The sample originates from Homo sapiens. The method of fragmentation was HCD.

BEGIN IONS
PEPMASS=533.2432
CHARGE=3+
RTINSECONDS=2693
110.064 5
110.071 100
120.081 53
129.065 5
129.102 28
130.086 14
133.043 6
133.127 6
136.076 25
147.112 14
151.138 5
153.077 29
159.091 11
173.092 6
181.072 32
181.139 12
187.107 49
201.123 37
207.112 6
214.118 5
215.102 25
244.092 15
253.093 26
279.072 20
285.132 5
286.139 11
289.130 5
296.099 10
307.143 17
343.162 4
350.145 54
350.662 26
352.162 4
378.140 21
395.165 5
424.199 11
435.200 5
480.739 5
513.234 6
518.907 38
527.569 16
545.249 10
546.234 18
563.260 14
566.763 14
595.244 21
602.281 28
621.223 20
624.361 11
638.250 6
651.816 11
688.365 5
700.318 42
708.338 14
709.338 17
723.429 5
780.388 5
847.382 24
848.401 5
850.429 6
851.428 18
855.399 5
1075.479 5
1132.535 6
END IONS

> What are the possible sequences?
- [Carbamyl]-HDVAGDIFHQQC[Carbamidomethyl]K (confidence 0.99)

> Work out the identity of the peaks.
mz,ion
110.071,immonium H
120.081,immonium F
129.065,internal-AG
129.102,y1-H2O
130.086,y1-NH3
133.043,immonium C(cam)
147.112,y1
153.077,a1
181.072,b1
187.107,internal-DV-CO
215.102,internal-DV
244.092,internal-AGD
285.132,internal-FH
286.139,internal-DVA
289.130,y2-H2O
296.099,b2
307.143,y2
343.162,internal-DVAG
350.662,y5++
395.165,b3
424.199,y6++
435.200,y3
480.739,y7++
527.569,parent-NH3+++
545.249,y4-H2O
546.234,y4-NH3
563.260,y4
566.763,y9++
602.281,y10++
638.250,b6
651.816,y11++
700.318,y5
847.382,y6

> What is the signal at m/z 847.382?
m/z 847.382 is due to y6, that is, the last 6 residues (FHQQCK), charge 1+.